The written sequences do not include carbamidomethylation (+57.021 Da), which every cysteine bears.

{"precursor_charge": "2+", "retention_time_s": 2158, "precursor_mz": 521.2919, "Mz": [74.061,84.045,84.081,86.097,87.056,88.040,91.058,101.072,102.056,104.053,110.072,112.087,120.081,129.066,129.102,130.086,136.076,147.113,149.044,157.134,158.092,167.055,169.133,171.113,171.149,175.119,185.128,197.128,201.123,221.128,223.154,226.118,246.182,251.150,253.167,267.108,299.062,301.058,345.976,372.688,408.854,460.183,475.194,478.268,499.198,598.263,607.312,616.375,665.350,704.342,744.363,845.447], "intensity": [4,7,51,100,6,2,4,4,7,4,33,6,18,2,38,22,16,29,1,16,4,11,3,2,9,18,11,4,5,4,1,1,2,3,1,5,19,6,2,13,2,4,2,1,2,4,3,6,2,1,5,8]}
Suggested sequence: IAIHETMVK
Probability correct: 0.99
Runners-up: none found
Modified residues: none; Calculated monoisotopic mass: 1040.5689 Da; Intensity explained: 67%; Backbone bonds with an ion: 6 of 8; Precursor neutral mass: 1040.569 Da; Order not shown by the fragments: I1-A2, T6-M7
Interpreted peaks: 74.061 imm. T; 84.045 imm. E-H2O; 84.081 imm. K-NH3; 86.097 imm. L/I; 102.056 imm. E; 104.053 imm. M; 110.072 imm. H; 129.102 y1-H2O; 130.086 y1-NH3; 147.113 y1; 157.134 a2; 185.128 b2; 223.154 int. IH-CO; 246.182 y2; 251.150 int. IH; 267.108 int. HE; 372.688 y6++; 478.268 y4; 499.198 int. HETM; 607.312 y5; 744.363 y6

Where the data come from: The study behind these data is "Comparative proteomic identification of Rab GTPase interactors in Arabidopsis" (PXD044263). Source organism: Arabidopsis thaliana. Experimental condition: strain: Col-0; material: roots; treatment: naphthyl acetic acid; dose: 5 µM; time: 3 days after treatment (17 days growth); medium: 0.3x Murashige and Skoog, 1% sucrose, liquid; extract: anti-GFP co-immunoprecipitation of crosslinked microsomes. Digest: trypsin. Spectra from Q Exactive.